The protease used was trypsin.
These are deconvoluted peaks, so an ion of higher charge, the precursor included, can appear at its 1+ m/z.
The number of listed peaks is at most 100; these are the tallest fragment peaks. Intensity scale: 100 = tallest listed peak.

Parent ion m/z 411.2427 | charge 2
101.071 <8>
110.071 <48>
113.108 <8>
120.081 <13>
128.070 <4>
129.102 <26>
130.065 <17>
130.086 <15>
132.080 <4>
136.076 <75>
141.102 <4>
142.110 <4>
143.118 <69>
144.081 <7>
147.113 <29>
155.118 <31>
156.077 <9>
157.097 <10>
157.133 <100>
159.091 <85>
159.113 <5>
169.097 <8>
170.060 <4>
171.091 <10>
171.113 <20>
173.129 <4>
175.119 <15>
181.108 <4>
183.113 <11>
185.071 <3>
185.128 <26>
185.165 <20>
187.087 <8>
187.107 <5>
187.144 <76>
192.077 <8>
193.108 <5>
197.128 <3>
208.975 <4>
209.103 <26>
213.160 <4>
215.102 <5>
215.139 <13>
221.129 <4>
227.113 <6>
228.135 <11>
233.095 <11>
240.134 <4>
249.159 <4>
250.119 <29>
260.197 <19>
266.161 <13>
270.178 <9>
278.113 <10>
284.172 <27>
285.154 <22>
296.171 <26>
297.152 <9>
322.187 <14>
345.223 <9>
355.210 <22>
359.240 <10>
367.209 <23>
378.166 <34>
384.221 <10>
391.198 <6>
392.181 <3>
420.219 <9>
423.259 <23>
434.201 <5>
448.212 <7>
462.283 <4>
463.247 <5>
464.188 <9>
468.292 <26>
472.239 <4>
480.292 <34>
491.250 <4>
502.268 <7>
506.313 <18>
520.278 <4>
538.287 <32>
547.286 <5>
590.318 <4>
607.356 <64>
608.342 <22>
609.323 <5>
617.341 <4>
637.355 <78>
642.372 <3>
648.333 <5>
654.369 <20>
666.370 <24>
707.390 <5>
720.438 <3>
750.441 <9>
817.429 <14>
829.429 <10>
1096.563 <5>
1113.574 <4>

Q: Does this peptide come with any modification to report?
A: No, none.

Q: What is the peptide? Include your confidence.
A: ALVDYLK [0.99]

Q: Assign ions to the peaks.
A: 129.102 (y1-H2O+), 130.086 (y1-NH3+), 136.076 (Imm-Y), 147.113 (y1+), 157.133 (a2+), 185.128 (b2+), 260.197 (y2+), 367.209 (y6-NH3++), 378.166 (internal VDY), 392.181 (internal DYL), 423.259 (y3+), 491.250 (internal LVDY), 520.278 (y4-H2O+), 538.287 (y4+), 637.355 (y5+), 750.441 (y6+)